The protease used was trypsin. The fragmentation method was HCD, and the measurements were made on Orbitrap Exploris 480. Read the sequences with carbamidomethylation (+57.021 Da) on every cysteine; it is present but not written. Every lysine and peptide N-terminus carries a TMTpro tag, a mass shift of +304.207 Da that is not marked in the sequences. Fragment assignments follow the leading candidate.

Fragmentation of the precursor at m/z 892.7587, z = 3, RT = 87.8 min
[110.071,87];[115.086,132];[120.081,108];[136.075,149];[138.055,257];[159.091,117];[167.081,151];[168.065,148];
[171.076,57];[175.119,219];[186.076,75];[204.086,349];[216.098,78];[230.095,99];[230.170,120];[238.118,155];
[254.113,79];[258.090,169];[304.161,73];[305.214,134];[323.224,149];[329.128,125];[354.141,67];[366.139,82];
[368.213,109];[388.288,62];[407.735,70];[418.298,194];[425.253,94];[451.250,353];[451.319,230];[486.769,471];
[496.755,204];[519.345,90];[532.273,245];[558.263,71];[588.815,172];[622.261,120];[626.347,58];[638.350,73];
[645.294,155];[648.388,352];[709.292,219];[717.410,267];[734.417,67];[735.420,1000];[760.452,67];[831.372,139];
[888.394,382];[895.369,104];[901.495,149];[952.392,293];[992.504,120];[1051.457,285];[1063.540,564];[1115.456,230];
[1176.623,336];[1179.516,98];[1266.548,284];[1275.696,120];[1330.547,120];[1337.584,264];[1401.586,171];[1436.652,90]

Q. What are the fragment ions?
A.
136.075,immonium Y
159.091,immonium W
175.119,y1
216.098,int SQ
230.095,int PC-CO
258.090,int PC
304.161,y2
305.214,tag ion
329.128,int PCA
418.298,b1
519.345,b2
558.263,y5-CH4SO
622.261,y5
645.294,y6-CH4SO
648.388,b3
709.292,y6
717.410,b4-H2O
735.420,b4
831.372,y7-CH4SO
888.394,y8-CH4SO
895.369,y7
952.392,y8
992.504,b6
1051.457,y9-CH4SO
1063.540,b7
1115.456,y9
1176.623,b8
1179.516,y10-CH4SO
1266.548,y11-CH4SO
1275.696,b9
1330.547,y11
1337.584,y12-CH4SO
1401.586,y12
1436.652,y13-CH4SO

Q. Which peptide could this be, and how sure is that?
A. LTESPCALVASQYGWSGNM[+15.9949]ER
Conf.: 99%
Could also be: nothing close

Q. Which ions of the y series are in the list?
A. y1, y2, y5, y6, y7, y8, y9, y11 and y12.

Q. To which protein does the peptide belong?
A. Endoplasmin (HSP90B1, P14625), residues 640 to 660.

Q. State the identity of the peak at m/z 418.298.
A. m/z 418.298 is b1: the first residue (L), charge 1+.

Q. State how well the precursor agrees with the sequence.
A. The theoretical m/z is 892.7621, which gives an error of -3.8 ppm.